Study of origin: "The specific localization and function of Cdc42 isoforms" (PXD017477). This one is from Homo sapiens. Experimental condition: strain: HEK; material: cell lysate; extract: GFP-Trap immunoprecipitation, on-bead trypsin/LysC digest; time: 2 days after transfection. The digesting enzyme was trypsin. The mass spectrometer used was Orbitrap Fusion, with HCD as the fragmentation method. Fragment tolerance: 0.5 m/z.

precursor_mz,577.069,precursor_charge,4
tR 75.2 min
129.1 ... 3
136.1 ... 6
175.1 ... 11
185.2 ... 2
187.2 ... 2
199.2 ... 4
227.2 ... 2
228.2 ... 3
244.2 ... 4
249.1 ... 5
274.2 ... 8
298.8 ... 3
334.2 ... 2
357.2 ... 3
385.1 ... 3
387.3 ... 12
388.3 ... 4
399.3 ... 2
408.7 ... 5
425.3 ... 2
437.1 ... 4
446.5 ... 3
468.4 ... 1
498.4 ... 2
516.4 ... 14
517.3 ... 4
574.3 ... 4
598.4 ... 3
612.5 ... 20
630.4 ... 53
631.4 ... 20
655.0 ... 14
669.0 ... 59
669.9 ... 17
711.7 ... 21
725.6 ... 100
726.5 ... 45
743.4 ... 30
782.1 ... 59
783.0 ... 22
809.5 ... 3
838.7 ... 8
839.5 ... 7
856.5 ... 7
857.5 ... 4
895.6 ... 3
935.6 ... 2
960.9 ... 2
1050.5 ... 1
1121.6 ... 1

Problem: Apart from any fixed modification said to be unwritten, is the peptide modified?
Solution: None to report.

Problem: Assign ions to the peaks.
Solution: y(1) 175.1 | y(2) 274.2 | y(3) 387.3 | y(4) 516.4 | y(5) 630.4 | y(6) 743.4 | y(7) 856.5 | b(5) 574.3 | b(11)^2+ 612.5 | b(12)^2+ 669.0 | b(13)^2+ 725.6 | b(14)^2+ 782.1 | b(16)^2+ 895.6 | y(4)-H2O 498.4 | y(3) isotope 388.3 | y(4) isotope 517.3 | y(5) isotope 631.4

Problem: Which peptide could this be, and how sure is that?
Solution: GMNRDDRIHGALLILNELVR
Posterior probability: 99%

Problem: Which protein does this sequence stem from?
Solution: Serine/threonine-protein kinase mTOR (MTOR, P42345), residues 254 to 273.